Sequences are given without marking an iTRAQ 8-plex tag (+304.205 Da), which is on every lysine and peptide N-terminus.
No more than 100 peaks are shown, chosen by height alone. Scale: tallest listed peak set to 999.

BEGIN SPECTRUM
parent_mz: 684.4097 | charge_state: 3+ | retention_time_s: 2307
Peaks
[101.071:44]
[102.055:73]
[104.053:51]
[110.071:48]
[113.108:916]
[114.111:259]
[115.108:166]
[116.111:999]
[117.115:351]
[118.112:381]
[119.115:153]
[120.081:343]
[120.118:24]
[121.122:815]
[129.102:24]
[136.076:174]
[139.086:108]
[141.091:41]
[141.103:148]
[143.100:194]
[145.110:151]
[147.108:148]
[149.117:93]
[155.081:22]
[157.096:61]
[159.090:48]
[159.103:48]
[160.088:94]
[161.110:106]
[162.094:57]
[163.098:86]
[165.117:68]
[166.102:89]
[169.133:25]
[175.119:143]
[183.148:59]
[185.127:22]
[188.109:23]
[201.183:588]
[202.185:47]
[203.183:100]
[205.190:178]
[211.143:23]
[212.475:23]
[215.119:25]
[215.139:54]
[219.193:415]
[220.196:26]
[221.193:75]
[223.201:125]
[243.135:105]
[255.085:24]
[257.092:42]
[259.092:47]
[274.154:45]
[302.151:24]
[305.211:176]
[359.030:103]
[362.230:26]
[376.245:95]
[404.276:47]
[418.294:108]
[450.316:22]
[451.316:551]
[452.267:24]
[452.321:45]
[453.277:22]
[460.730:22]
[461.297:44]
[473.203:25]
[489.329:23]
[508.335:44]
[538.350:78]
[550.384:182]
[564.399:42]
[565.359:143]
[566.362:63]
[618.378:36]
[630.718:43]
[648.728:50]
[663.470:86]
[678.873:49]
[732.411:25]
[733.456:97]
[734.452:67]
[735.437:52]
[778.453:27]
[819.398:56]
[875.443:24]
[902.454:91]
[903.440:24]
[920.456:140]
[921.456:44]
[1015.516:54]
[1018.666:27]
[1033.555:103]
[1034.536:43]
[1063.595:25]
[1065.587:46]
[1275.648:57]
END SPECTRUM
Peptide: GVDENTIIEILVK
Assignment confidence: 0.99
Explained intensity: 50%; Protein: Annexin (A0A3Q1FNU8); Location: 51-63; Precursor neutral mass: 2050.207 Da
Marked peaks:
* 451.316 = y1
* 550.384 = y2
* 663.470 = y3
* 1018.666 = y6
* 362.230 = b1
* 461.297 = b2
* 819.398 = b5
* 920.456 = b6
* 1033.555 = b7
* 1275.648 = b9
* 902.454 = b6-H2O
* 903.440 = b6-NH3
* 1015.516 = b7-H2O
* 102.055 = Imm-E
* 305.211 = cleaved tag
* 113.108 = reporter ion
* 114.111 = reporter ion
* 115.108 = reporter ion
* 116.111 = reporter ion
* 117.115 = reporter ion
* 118.112 = reporter ion
* 119.115 = reporter ion
* 120.118 = reporter ion
* 121.122 = reporter ion
* 452.321 = y1 M+1
* 921.456 = b6 M+1

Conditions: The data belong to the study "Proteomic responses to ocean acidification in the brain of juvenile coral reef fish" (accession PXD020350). The sample originates from Acanthochromis polyacanthus. For digestion, trypsin was used. Instrument for these spectra: Q Exactive HF.